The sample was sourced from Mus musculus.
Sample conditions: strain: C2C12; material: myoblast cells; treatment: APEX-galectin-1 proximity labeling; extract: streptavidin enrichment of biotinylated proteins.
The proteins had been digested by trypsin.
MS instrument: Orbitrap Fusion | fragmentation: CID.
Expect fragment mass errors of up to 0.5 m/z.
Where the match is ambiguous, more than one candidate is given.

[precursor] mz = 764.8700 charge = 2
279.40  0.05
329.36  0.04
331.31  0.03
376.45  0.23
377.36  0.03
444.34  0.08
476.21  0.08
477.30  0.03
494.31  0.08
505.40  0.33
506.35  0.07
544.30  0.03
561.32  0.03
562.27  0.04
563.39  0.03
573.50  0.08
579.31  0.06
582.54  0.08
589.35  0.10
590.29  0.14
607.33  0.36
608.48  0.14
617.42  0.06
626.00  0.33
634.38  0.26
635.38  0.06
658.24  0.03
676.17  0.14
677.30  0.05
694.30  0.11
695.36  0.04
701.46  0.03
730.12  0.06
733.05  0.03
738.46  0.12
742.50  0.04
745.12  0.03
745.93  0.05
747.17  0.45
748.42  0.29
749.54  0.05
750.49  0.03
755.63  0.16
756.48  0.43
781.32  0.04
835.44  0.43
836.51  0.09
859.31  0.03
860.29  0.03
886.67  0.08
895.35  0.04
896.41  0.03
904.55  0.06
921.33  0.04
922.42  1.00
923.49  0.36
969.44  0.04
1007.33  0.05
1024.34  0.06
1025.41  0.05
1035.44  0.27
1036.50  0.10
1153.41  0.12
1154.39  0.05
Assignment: YDSQLSSNEEK(tmt) (high, 99%)
Share of listed intensity explained: 74%
Backbone bonds with an ion: 9 of 10
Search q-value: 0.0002
Organism: Mus musculus
Order taken from the database: Y1-D2
Ion assignments: y1 at 376.45 | y1 isotope at 377.36 | b4-18 at 476.21 | b4 at 494.31 | y2 at 505.40 | y2 isotope at 506.35 | y8-18^2 at 573.50 | a5 at 579.31 | y8^2 at 582.54 | b5-18 at 589.35 | b5-17 at 590.29 | b5 at 607.33 | b5 isotope at 608.48 | y9^2 at 626.00 | y3 at 634.38 | y3 isotope at 635.38 | b6-18 at 676.17 | b6 at 694.30 | b6 isotope at 695.36 | y4 at 748.42 | y4 isotope at 749.54 | precursor-18^2 at 755.63 | b7 at 781.32 | y5 at 835.44 | y5 isotope at 836.51 | b8 at 895.35 | y6-18 at 904.55 | y6 at 922.42 | y6 isotope at 923.49 | b9-17 at 1007.33 | b9 at 1024.34 | y7 at 1035.44 | y7 isotope at 1036.50 | b10 at 1153.41 | b10 isotope at 1154.39